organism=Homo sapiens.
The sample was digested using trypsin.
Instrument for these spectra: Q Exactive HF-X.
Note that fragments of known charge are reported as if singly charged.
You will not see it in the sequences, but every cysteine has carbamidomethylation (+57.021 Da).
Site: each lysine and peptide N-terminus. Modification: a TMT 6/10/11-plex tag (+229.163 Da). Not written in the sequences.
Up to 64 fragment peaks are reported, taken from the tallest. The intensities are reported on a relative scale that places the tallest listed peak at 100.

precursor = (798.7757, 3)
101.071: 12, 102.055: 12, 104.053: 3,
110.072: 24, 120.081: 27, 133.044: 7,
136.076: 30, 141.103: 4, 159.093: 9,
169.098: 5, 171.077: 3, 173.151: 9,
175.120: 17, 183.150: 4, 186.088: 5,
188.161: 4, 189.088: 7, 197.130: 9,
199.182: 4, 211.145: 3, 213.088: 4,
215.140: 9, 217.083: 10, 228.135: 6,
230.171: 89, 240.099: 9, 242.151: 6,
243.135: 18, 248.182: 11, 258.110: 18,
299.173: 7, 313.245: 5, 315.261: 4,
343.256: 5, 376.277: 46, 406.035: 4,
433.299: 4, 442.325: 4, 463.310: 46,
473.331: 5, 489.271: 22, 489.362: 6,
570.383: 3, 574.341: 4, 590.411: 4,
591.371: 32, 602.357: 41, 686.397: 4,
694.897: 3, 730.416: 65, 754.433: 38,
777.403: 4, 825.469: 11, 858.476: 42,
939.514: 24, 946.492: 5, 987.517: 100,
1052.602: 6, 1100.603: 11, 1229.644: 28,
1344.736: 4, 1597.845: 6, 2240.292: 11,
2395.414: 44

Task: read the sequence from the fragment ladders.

The precursor, m/z 798.7757 with charge state 3+, has neutral mass 2393.305 Da.

y series (read from the C-terminus; start 19.018, water plus a proton):
y1 376.277: +357.259 = K(+229.16)
y2 463.310: +87.033 = S
y3 591.371: +128.061 = Q
y4 754.433: +163.062 = Y
y5 825.469: +71.036 = A
y6 939.514: +114.045 = N
y7 1052.602: +113.088 = L/I
Gap from the last y ion to MH+: 1341.71 = a gap (residues unknown)

b series (read from the N-terminus; start 1.007, a proton):
b2 489.271: +488.264 = a gap that fits C(+57.02) + V, or M + Q, after taking off the terminal +229.16 (order open)
b3 602.357: +113.086 = L/I
b4 730.416: +128.059 = Q
b5 858.476: +128.060 = Q
b6 987.517: +129.041 = E
b7 1100.603: +113.086 = L/I
b8 1229.644: +129.041 = E

Across the two ladders, b 1229.644 to the complement of y 1052.602: 113.07 = L/I

Partial sequence: <gap 488.264>LQQELELLNAYQSK. Mass does not tell L from I, so L stands for either.

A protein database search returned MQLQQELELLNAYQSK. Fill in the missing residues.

488.264 = (tmt)-MQ (calculated 488.262)
The peptide's calculated mass is 2393.303 Da.

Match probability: 0.99
Peak identities:
| m/z | ion |
|---|---|
| 376.277 | y1 |
| 463.310 | y2 |
| 591.371 | y3 |
| 754.433 | y4 |
| 825.469 | y5 |
| 939.514 | y6 |
| 1052.602 | y7 |
| 489.271 | b2 |
| 602.357 | b3 |
| 730.416 | b4 |
| 858.476 | b5 |
| 987.517 | b6 |
| 1100.603 | b7 |
| 1229.644 | b8 |
| 574.341 | y3-NH3 |
| 186.088 | NA internal |
| 215.140 | EL-CO internal |
| 228.135 | LN internal |
| 240.099 | QE-H2O internal |
| 242.151 | QL internal |
| 243.135 | EL internal |
| 258.110 | QE internal |
| 299.173 | LNA internal |
| 101.071 | immonium Q |
| 102.055 | immonium E |
| 104.053 | immonium M |
| 136.076 | immonium Y |
| 230.171 | intact tag |